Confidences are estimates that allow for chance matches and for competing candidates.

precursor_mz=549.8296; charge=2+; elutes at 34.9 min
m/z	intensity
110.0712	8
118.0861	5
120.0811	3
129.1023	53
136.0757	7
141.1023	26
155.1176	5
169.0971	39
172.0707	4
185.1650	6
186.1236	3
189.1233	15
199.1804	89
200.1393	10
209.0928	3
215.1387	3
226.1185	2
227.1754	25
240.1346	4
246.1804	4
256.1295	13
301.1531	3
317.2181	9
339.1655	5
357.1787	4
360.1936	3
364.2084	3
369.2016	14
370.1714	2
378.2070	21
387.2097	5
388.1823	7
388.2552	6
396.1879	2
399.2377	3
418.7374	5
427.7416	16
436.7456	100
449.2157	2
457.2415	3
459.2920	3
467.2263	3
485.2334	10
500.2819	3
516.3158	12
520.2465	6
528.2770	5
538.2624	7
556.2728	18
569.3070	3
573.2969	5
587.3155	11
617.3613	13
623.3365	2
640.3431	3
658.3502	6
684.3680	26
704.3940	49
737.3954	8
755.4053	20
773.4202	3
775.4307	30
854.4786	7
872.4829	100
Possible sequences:
1. IIPASTGAAKAV (very high, 99%)
Chemical formula: C49H87N13O15 | Monoisotopic mass: 1097.6445 Da | Precursor error: +0.2 ppm | Intensity explained: 65% | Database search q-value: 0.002 | Precursor neutral mass: 1097.645 Da
Ions assigned: y10++ (436.7456), y10 (872.4829), a2 (199.1804), y8 (704.3940), PA internal (169.0971), y9 (775.4307), PA-CO internal (141.1023), b2 (227.1754), y10-H2O++ (427.7416), y2 (189.1233), y7 (617.3613), PAS internal (256.1295), y6 (516.3158), PASTGA internal (485.2334), AK internal (200.1393), y3 (317.2181), y10-H2O (854.4786), y4 (388.2552), y1 (118.0861), PAST internal (357.1787), y5 (459.2920), TGAA internal (301.1531)

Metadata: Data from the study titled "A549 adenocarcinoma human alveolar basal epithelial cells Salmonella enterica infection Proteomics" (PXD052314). The study covers Escherichia coli and Homo sapiens. Sample conditions: strain: A549; material: cells. The spectra come from peptides that were not subjected to protease digestion. For these measurements the instrument was Orbitrap Exploris 480 and fragmentation was done by HCD.